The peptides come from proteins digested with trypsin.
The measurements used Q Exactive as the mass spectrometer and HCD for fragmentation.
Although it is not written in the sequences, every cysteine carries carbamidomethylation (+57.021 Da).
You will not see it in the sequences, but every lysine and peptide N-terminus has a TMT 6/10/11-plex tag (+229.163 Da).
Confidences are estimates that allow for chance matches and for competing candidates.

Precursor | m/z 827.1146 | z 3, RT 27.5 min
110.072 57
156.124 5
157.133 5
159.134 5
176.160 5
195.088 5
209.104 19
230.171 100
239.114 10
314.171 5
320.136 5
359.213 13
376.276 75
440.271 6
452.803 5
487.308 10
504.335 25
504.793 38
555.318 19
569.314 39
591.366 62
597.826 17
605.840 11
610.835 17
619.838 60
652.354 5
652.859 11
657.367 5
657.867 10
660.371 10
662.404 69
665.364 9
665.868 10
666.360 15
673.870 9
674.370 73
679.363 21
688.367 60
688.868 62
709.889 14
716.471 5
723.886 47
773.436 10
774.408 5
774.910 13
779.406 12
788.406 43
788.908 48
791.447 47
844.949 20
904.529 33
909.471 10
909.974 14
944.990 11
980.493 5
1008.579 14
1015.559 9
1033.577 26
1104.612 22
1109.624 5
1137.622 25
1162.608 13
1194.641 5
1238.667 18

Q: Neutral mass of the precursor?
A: 2478.322 Da, i.e. (m/z − 1.00728) × 3.

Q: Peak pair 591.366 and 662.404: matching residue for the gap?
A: A residue mass of 71.037, that of alanine (A), matches the observed gap of 71.038.

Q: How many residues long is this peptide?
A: Number of residues: 15.

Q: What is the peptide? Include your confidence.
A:
1. Q[Deamidated]KYEETHAELEASQK | 0.99

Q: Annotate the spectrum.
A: 110.072 -> Imm-H, 209.104 -> int HA, 230.171 -> intact tag, 239.114 -> int TH, 314.171 -> int AEL, 359.213 -> b1, 376.276 -> y1, 440.271 -> b3++, 487.308 -> y2-NH3, 504.335 -> y2, 504.793 -> b4++, 569.314 -> b5++, 591.366 -> y3, 610.835 -> b6-H2O++, 619.838 -> b6++, 662.404 -> y4, 679.363 -> b7-H2O++, 688.367 -> b7++, 688.868 -> b7++ M+1, 716.471 -> b2, 723.886 -> b8++, 773.436 -> y5-H2O, 779.406 -> b9-H2O++, 788.406 -> b9++, 788.908 -> b9++ M+1, 791.447 -> y5, 844.949 -> b10++, 904.529 -> y6, 909.471 -> b11++, 909.974 -> b11++ M+1, 944.990 -> b12++, 1008.579 -> b4, 1015.559 -> y7-H2O, 1033.577 -> y7, 1104.612 -> y8, 1109.624 -> a5, 1137.622 -> b5, 1238.667 -> b6

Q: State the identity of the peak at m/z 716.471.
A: The ion observed at m/z 716.471 is b2. It represents the first 2 residues (QK), charge 1+.

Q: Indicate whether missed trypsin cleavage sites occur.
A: Missed sites: 1, after K2.